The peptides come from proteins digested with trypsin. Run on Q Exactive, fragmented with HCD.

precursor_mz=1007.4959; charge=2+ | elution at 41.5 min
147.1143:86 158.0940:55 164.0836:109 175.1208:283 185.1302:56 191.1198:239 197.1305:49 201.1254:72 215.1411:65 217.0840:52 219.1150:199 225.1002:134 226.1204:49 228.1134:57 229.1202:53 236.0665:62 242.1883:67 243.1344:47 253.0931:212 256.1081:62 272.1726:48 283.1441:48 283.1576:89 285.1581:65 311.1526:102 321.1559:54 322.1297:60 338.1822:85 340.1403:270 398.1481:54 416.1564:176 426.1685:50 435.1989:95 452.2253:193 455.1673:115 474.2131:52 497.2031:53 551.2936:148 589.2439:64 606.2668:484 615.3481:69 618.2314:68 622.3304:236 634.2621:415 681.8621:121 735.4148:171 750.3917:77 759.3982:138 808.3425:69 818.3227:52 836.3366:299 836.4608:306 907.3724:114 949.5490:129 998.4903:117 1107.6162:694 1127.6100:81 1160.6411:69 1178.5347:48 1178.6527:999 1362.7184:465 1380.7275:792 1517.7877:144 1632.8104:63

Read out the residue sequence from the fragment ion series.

With m/z 1007.4959 and charge 2+, the precursor has a neutral mass of 2012.977 Da.

y series read C-terminus first; origin at water plus a proton (19.018):
y1 175.1208: +156.1030 = R
y2 338.1822: +163.0614 = Y
y3 452.2253: +114.0431 = N
y4 551.2936: +99.0683 = V
y5 622.3304: +71.0368 = A
y6 735.4148: +113.0844 = L/I
y7 836.4608: +101.0460 = T
y8 949.5490: +113.0882 = L/I
y10 1107.6162: +158.0672 = a gap consistent with A + S, or G + T
y11 1178.6527: +71.0365 = A
y ion 1380.7275: +202.0748 = a gap consistent with A + M, or D + S
y ion 1517.7877: +137.0602 = H
y ion 1632.8104: +115.0227 = D
Intact peptide (MH+) less the final y ion: 381.17 = an open gap

b fragments, read from the N-terminus, starting with one proton (1.007):
b2 219.1150: +218.1077 = a gap consistent with A + F
b4 497.2031: +278.0881 = a gap consistent with D + Y, or M + M(+15.99)
b5 634.2621: +137.0590 = H
b ion 836.3366: +202.0745 = a gap consistent with A + M, or D + S
b ion 907.3724: +71.0358 = A
b ion 1178.5347: +271.1623 = an open gap

Joining the ladders at b 219.1150 and y 1632.8104: 163.07 = Y

These steps get as far as <gap 218.1077>YDH<gap 202.0745>A<gap 158.0672>LTLAVNYR, leaving the gaps open. Any L could be I.

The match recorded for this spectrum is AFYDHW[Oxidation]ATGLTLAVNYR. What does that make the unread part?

- AF: calculated 218.106, observed 218.1077
- W[Oxidation]: calculated 202.074, observed 202.0745
- TG: calculated 158.069, observed 158.0672
Calculated mass 2012.974 Da; observed 2012.977 Da.

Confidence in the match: 90%
Fragment annotation: y1 175.1208, y2 338.1822, y3 452.2253, y4 551.2936, y5 622.3304, y6 735.4148, y7 836.4608, y8 949.5490, y10 1107.6162, y11 1178.6527, y12 1380.7275, y13 1517.7877, y13 2+ 759.3982, y14 1632.8104, b2 219.1150, b4 497.2031, b5 634.2621, b6 836.3366, b7 907.3724, b10 1178.5347, y1-NH3 158.0940, y2-NH3 321.1559, y3-NH3 435.1989, y11-H2O 1160.6411, y12-H2O 1362.7184, y12-H2O 2+ 681.8621, y13-H2O 2+ 750.3917, b6-H2O 818.3227, a2 191.1198, a5 606.2668, a6 808.3425, precursor-H2O 2+ 998.4903, int. LA 185.1302, int. LT-H2O 197.1305, int. LT 215.1411, int. DH-CO 225.1002, int. DH 253.0931, int. AVN 285.1581, int. HW[Oxidation] 340.1403, int. YDH 416.1564, int. FYD 426.1685, int. DHW[Oxidation] 455.1673, int. YDHW[Oxidation] 618.2314